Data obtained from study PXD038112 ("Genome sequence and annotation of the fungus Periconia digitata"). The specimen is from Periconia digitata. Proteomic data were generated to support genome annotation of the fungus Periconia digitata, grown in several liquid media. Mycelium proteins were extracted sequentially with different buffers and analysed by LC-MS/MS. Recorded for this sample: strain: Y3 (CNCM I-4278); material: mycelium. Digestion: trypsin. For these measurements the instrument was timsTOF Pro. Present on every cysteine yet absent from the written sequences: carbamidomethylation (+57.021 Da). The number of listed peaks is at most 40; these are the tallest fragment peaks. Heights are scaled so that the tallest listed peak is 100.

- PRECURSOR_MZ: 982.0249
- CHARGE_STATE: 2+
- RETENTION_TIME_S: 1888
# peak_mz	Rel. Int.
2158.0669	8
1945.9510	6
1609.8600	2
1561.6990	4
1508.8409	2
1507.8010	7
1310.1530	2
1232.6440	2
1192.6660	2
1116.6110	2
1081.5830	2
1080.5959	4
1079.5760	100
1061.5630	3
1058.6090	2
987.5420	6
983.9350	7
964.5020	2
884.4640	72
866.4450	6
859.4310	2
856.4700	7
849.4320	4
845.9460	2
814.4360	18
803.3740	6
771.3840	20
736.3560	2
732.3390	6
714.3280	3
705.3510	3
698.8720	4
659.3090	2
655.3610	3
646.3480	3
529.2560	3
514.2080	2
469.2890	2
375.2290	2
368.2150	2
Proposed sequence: LLETQGEIPPAPAGVDLSR (prob. 0.90)
Modified residues: none
Chemical formula: C86H143N23O29
Calculated mass: 1962.0422 Da
Bond coverage: 5 of 18
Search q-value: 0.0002
Protein: Putative transcription factor kapC (PDIGIT_LOCUS13564, A0A9W4UP82)
Protein positions: 164-182
Precursor neutral mass: 1962.035 Da
Fragment annotation: 375.2290 = y3 | 646.3480 = y6 | 771.3840 = b7 | 814.4360 = y8 | 856.4700 = a8 | 884.4640 = b8 | 1079.5760 = y11 | 1192.6660 = y12